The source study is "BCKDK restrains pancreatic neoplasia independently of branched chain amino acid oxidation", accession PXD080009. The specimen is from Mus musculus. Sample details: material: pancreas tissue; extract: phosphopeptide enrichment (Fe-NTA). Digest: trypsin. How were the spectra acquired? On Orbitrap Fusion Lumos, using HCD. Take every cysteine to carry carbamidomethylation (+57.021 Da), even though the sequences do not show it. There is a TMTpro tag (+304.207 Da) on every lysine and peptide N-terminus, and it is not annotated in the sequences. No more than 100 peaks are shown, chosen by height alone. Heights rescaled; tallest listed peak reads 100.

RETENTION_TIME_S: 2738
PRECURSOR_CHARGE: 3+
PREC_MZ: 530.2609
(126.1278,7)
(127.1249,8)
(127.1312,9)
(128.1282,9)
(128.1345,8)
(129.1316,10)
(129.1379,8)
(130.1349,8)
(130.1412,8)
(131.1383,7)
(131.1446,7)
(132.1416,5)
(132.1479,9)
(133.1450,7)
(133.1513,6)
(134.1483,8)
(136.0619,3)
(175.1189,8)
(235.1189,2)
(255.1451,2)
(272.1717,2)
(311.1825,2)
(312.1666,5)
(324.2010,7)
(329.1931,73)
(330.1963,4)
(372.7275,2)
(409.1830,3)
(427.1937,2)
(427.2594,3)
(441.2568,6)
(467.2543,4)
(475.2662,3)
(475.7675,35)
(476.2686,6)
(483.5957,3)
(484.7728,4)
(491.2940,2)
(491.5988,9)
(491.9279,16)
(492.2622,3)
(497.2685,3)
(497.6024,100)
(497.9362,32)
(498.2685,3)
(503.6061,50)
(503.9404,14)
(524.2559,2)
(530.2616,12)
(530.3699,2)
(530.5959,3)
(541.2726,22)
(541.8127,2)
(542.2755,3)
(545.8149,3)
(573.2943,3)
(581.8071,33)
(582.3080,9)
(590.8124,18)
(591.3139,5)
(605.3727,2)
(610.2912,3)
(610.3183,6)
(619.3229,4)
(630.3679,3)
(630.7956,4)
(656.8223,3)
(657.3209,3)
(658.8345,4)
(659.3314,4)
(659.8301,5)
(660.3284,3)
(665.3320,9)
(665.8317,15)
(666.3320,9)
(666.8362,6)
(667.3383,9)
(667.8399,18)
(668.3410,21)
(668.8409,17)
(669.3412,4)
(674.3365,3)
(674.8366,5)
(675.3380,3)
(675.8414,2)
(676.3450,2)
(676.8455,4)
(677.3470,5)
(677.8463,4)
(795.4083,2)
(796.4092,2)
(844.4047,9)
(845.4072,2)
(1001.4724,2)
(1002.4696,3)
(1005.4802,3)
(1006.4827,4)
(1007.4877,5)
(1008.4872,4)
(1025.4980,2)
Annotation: 175.12 = y1 +R, 272.17 = y2 +P, 329.19 = y3 +G, 541.27 = y5 +PD, 491.29 = b1 +W, 324.20 = b2++ +R, 372.73 = b3++ +P, 441.26 = b4++ +H, 630.80 = b7++ +S[Phospho]PD, 255.15 = y2-NH3, 311.18 = y3-H2O, 312.17 = y3-NH3, 427.19 = y4-NH3, 610.29 = y6-H3PO4, 844.40 = y8-H3PO4, 630.37 = b2-NH3, 475.77 = b5-H3PO4++, 581.81 = b7-H3PO4++, 610.32 = b8-H3PO4++, 497.60 = parent-H3PO4+++, 524.26 = parent-H2O+++, 530.26 = parent+++, 235.12 = int. PH, 126.13 = tag reporter, 127.12 = tag reporter, 127.13 = tag reporter, 128.13 = tag reporter, 128.13 = tag reporter, 129.13 = tag reporter, 129.14 = tag reporter, 130.13 = tag reporter, 130.14 = tag reporter, 131.14 = tag reporter, 131.14 = tag reporter, 132.14 = tag reporter, 132.15 = tag reporter, 133.15 = tag reporter, 133.15 = tag reporter, 134.15 = tag reporter, 330.20 = y3 isotope, 476.27 = b5-H3PO4++ isotope, 497.94 = parent-H3PO4+++ isotope, 498.27 = parent-H3PO4+++ 2nd isotope, 530.60 = parent+++ isotope, 542.28 = y5 isotope, 582.31 = b7-H3PO4++ isotope, 845.41 = y8-H3PO4 isotope
Possible peptides:
1. WRPHS[Phospho]PDGPR 99%
Mods: phosphorylation on S5 | Monoisotopic mass: 1587.7632 Da | Error: -1.5 ppm | Explained intensity: 61% | Cleavages seen: 8 of 9 | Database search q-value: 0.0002 | From protein: GRB10-interacting GYF protein 2 (Gigyf2, Q6Y7W8) | Species: Mus musculus | Observed mass: 1587.761 Da